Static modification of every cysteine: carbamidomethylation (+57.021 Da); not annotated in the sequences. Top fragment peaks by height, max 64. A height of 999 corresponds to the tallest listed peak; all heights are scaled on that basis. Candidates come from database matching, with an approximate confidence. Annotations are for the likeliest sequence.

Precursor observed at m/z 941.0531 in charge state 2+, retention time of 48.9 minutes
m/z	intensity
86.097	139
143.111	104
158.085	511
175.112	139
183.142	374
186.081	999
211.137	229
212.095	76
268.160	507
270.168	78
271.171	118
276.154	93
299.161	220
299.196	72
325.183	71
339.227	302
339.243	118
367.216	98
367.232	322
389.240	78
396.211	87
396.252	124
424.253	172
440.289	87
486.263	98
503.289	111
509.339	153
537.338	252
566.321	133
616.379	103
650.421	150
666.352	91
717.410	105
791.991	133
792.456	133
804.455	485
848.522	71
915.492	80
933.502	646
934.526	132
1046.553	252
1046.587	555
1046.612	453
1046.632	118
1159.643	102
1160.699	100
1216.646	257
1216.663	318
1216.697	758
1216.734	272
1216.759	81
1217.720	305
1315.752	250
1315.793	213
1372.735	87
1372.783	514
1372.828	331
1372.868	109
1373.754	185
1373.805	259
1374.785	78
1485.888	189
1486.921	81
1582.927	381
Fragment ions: y1 (175.112); y3 (389.240); y4 (503.289); y5 (616.379); y6 (717.410); y7 (804.455); y8 (933.502); y9 (1046.587); y10 (1159.643); y11 (1216.697); y12 (1315.752); y13 (1372.783); y14 (1485.888); y15 (1582.927); y15++ (791.991); b4 (396.252); b5 (509.339); y4-NH3 (486.263); y8-H2O (915.492); internal AVP (268.160); internal VPIG (367.232); internal PIGVG (424.253); internal PIGVGL (537.338); immonium L/I (86.097); y11 M+1 (1217.720)
Suggested sequence: KAVPIGVGLIESTINLTR
Estimated confidence: firm
Modifications: none
Molecular formula: C84H149N23O25
Calculated monoisotopic mass: 1880.1095 Da
Intensity explained: 47%
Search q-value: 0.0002
Observed mass: 1880.092 Da

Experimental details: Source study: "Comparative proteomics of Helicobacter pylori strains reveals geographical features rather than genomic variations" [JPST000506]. The sample: organism: Helicobacter pylori. Digestion: trypsin.